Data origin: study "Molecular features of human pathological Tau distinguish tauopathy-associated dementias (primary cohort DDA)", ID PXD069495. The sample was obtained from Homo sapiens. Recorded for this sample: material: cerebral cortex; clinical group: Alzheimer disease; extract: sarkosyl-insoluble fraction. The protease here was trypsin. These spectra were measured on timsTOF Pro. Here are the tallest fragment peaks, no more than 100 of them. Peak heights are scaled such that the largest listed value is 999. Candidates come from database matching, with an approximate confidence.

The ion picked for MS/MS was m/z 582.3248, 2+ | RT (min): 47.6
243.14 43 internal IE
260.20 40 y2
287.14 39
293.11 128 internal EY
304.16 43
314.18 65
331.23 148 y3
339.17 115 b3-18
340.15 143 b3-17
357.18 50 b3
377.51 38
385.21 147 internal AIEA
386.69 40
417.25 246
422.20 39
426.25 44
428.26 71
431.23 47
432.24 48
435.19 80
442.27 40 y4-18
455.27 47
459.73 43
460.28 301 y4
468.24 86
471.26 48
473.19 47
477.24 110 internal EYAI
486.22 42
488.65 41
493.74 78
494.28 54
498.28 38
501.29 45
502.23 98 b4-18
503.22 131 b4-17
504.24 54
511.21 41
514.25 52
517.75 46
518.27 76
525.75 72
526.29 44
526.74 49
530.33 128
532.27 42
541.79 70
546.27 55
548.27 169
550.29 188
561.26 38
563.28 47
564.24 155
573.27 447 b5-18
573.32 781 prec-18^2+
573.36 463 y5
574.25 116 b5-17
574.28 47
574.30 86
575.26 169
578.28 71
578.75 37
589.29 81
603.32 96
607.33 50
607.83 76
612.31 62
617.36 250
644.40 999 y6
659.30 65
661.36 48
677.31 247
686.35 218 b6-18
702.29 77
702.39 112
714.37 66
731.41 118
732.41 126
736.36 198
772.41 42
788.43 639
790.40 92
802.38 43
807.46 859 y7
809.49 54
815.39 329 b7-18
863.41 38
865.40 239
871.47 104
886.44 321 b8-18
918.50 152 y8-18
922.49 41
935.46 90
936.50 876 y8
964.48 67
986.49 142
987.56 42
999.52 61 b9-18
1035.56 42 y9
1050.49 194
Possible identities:
1) QVEYAIEAIK, confident, 99%
Mods: none
Formula: C53H86N12O17
Error: +10.0 ppm
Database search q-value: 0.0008
Cleavage: one end was not made by the enzyme
Stretches of unproven order: I9-K10